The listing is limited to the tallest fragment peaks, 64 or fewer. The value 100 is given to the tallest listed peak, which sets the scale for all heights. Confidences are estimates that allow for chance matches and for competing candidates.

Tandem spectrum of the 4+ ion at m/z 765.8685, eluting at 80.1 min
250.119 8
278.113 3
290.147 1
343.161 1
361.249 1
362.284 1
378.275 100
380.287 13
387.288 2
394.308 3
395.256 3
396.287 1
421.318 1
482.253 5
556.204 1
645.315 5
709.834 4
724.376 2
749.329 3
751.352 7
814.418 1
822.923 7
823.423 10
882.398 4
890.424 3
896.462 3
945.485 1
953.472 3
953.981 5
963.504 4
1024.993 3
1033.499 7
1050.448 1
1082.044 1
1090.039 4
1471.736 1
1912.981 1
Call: NYYDLNVLC[Carbamidomethyl]NFLLENPDYPKREDR
Confidence in the match: strong
Modifications: carbamidomethylation on C9
Molecular formula: C136H202N36O43S
Cleavages seen: 11 of 23
Observed mass: 3059.445 Da
Order not shown by the fragments: N1-Y2, Y3-D4, L5-V7, N15-D17, Y18-E22, D23-R24
Fragment annotation: 250.119: a2, 278.113: b2, 290.147: y2, 343.161: int. DLN, 482.253: y7(2+), 556.204: b4, 645.315: y10(2+), 709.834: y11(2+), 814.418: y13-NH3(2+), 822.923: y13(2+), 823.423: y13(2+) 13C, 882.398: b7, 896.462: y14(2+), 945.485: y7-H2O, 953.472: y15(2+), 953.981: y15(2+) 13C, 963.504: y7, 1024.993: y16-NH3(2+), 1033.499: y16(2+), 1090.039: y17(2+)

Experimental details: The origin of the sample is Homo sapiens. Experimental condition: strain: U2OS; treatment: hydroxyurea; time: 2 h; extract: His10-SUMO-2 conjugate purification (denaturing). Digestion enzyme: trypsin. Fragmented by HCD.